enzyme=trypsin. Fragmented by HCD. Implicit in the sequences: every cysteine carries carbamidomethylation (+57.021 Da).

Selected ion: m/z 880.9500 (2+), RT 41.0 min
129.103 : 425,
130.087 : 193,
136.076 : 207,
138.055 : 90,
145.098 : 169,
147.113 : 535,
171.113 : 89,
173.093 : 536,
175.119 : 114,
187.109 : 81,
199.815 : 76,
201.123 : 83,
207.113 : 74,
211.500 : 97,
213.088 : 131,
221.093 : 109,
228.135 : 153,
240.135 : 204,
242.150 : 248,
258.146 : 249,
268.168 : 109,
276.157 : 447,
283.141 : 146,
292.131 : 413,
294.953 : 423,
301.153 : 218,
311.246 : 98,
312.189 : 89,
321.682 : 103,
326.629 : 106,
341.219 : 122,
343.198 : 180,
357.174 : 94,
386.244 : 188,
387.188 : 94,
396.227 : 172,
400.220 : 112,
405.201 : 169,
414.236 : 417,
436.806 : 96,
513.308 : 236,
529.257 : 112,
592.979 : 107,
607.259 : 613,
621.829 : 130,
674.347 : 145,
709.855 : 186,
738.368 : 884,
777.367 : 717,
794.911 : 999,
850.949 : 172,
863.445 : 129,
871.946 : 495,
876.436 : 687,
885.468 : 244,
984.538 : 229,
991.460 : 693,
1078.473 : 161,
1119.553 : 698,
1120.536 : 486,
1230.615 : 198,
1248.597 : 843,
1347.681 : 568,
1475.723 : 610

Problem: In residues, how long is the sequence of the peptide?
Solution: 17 residues.

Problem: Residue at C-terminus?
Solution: Residue: lysine (K).

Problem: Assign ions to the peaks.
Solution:
y1-H2O 129.103
y1-NH3 130.087
a2 145.098
y1 147.113
int. IG 171.113
b2 173.093
int. LS 201.123
int. GAV 228.135
int. AIG 242.150
y2-H2O 258.146
b3-H2O 268.168
y2 276.157
int. IGAV 341.219
b4 343.198
a5 386.244
y3-H2O 387.188
b5-H2O 396.227
int. KDVG 400.220
y3 405.201
b5 414.236
b6 513.308
y5 607.259
y12^2 674.347
y13^2 709.855
y14^2 738.368
y7 777.367
y15^2 794.911
p-H2O^2 871.946
y8 876.436
b9 885.468
b10 984.538
y9 991.460
y10 1119.553
y11 1248.597
y12 1347.681
y14 1475.723

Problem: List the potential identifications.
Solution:
  TAIGAVEKDVGLSDEEK 0.99

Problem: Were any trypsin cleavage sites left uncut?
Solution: 1, after K8.

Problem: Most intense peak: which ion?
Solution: mz=794.911; ion=y15^2; description=the last 15 residues (IGAVEKDVGLSDEEK), charge 2+

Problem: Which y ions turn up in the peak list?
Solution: y1, y2, y3, y5, y7, y8, y9, y10, y11, y12, y13, y14 and y15.